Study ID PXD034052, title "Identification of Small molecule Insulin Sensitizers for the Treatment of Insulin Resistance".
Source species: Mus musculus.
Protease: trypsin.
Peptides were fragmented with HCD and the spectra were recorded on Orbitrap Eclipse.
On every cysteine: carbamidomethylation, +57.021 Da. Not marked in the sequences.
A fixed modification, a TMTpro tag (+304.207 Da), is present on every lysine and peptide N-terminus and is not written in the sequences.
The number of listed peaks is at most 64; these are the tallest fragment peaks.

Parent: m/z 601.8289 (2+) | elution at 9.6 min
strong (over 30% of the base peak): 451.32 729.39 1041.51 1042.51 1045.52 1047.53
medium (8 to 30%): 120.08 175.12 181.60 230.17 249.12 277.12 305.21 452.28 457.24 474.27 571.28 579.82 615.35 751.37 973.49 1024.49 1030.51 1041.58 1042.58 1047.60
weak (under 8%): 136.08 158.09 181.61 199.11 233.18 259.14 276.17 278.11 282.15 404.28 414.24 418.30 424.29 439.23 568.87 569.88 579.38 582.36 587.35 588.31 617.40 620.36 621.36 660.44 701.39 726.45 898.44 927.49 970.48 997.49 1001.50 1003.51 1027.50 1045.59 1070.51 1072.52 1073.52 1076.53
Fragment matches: 175.12 = y1 +R; 276.17 = y2 +T; 474.27 = y4 +PT; 588.31 = y5 +N; 751.37 = y6 +Y; 452.28 = b1 +F; 615.35 = b2 +Y; 729.39 = b3 +N; 927.49 = b5 +PT; 158.09 = y1-NH3; 259.14 = y2-NH3; 457.24 = y4-NH3; 571.28 = y5-NH3; 424.29 = a1; 587.35 = a2; 701.39 = a3; 120.08 = Imm-F; 136.08 = Imm-Y; 305.21 = intact tag
Matches:
#1 FYNPTTR	near certain, 98%
PTMs: only the fixed ones
Molecular formula: C49[13C]7H84N12[15N]2O15
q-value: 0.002
Stretches of unproven order: P4-T5